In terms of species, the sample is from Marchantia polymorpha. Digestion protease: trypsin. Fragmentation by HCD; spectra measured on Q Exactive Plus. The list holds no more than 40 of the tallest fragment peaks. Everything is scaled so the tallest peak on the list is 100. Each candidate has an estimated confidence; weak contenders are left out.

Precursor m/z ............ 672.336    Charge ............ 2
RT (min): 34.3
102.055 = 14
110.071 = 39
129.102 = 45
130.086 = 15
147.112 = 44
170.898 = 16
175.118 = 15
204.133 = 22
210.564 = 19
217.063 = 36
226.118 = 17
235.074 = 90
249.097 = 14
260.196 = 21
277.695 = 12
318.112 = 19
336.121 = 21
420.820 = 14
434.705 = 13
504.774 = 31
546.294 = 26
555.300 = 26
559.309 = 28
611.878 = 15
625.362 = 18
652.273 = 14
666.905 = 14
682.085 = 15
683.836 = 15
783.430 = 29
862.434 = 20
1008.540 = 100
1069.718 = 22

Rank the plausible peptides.
  M(ox)STPQSAHDILK 99%

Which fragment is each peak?
110.071 [Imm-H], 129.102 [y1-H2O], 130.086 [y1-NH3], 147.112 [y1], 217.063 [b2-H2O], 226.118 [int PQ], 235.074 [b2], 260.196 [y2], 318.112 [b3-H2O], 336.121 [b3], 504.774 [y9++], 546.294 [y10-H2O++], 555.300 [y10++], 625.362 [y5], 783.430 [y7], 1008.540 [y9]

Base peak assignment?
Identity of m/z 1008.540: y9 - the last 9 residues (PQSAHDILK), charge 1+.

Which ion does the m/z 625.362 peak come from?
Identity of m/z 625.362: y5 - the last 5 residues (HDILK), charge 1+.

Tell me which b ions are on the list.
b2 and b3.

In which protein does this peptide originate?
EF-hand domain-containing protein (AXG93_1847s1380, A0A176VIC0), residues 457 to 468.